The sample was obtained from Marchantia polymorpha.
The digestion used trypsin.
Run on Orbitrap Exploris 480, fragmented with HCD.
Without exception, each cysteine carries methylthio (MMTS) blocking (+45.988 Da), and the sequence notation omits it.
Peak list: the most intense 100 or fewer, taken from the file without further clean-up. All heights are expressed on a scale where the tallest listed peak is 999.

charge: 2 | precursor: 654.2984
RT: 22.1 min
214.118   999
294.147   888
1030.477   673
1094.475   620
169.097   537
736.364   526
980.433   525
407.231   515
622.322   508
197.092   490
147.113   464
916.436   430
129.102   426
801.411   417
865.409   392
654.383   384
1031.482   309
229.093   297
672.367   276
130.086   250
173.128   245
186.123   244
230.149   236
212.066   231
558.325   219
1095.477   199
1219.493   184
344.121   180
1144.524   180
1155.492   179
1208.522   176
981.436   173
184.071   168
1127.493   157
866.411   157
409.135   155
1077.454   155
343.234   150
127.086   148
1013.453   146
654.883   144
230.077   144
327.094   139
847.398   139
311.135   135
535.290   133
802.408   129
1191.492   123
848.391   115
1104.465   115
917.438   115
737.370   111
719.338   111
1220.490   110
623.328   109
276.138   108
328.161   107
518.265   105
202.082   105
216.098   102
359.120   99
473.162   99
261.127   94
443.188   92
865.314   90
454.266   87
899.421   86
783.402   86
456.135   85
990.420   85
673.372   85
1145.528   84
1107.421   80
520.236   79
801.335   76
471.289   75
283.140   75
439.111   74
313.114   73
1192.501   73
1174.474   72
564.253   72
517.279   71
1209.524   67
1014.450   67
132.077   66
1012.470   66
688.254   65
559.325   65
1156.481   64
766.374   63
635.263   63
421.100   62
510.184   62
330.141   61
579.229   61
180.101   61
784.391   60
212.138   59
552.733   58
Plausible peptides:
- VNNDENSQLM(ox)K (99%)
Molecular formula: C51H86N16O22S
Monoisotopic mass: 1306.5823 Da
Error: -0.1 ppm
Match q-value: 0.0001
Protein match: Uncharacterized protein (AXG93_223s1080, A0A176W730)
Residues: 382-392
Taxon: Marchantia polymorpha
Measured neutral mass: 1306.582 Da
Fragment ions: 147.113 y1, 294.147 y2, 407.231 y3, 535.290 y4, 622.322 y5, 736.364 y6, 865.409 y7, 980.433 y8, 1094.475 y9, 1208.522 y10, 214.118 b2, 328.161 b3, 443.188 b4, 129.102 y1-H2O, 130.086 y1-NH3, 230.149 y2-CH4SO, 276.138 y2-H2O, 343.234 y3-CH4SO, 471.289 y4-CH4SO, 517.279 y4-H2O, 518.265 y4-NH3, 558.325 y5-CH4SO, 672.367 y6-CH4SO, 719.338 y6-NH3, 801.411 y7-CH4SO, 847.398 y7-H2O, 916.436 y8-CH4SO, 1030.477 y9-CH4SO, 1077.454 y9-NH3, 1144.524 y10-CH4SO, 1191.492 y10-NH3, 197.092 b2-NH3, 311.135 b3-NH3, 186.123 a2, 184.071 internal-NS-H2O, 202.082 internal-NS, 216.098 internal-SQ, 229.093 internal-NN, 230.077 internal-ND, 261.127 internal-LM(ox), 330.141 internal-NSQ, 344.121 internal-NND, 359.120 internal-NDE, 473.162 internal-NNDE, 559.325 y5-CH4SO iso1, 623.328 y5 iso1, 673.372 y6-CH4SO iso1, 737.370 y6 iso1, 802.408 y7-CH4SO iso1, 866.411 y7 iso1, 917.438 y8-CH4SO iso1, 981.436 y8 iso1, 1031.482 y9-CH4SO iso1, 1095.477 y9 iso1, 1145.528 y10-CH4SO iso1, 1192.501 y10-NH3 iso1, 1209.524 y10 iso1